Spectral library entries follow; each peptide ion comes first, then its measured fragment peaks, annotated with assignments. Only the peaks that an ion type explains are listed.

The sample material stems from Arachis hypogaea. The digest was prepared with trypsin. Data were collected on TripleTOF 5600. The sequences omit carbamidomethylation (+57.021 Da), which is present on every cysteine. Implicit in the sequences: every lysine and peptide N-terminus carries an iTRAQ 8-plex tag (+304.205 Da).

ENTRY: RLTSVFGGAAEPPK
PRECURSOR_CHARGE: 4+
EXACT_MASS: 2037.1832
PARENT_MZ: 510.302
# mass/charge|Abund|assignment
102.054|84|immonium E
205.097|96|FG internal
262.118|108|FGG internal
305.212|123|tag ion
323.213|354|y(3) 2+
451.319|605|y(1)
461.314|93|b(1)
548.371|843|y(2)
557.362|52|b(2)-NH3
574.393|35|b(2)
645.433|104|y(3)
744.468|42|b(4)-H2O
762.468|81|b(4)
833.546|299|a(5)
861.545|403|b(5)
1008.602|246|b(6)
1065.630|398|b(7)
1122.656|999|b(8)
1165.693|137|a(9)
1193.683|452|b(9)
1236.740|34|a(10)
1264.739|156|b(10)
1393.759|39|b(11)
ID confidence: 99%

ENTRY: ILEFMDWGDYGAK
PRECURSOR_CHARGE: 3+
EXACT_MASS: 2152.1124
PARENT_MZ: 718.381
# mass/charge|Abund|assignment
136.075|732|immonium Y
159.090|717|immonium W
359.135|75|DWG internal
390.296|117|a(1)
418.297|999|b(1)
451.315|931|y(1)
522.355|165|y(2)
531.379|222|b(2)
579.379|382|y(3)
632.431|78|a(3)
660.429|226|b(3)
742.447|183|y(4)
779.501|76|a(4)
807.478|192|b(4)
914.488|139|y(6)
938.540|158|b(5)
1053.565|253|b(6)
1411.672|130|b(9)
ID confidence: 99%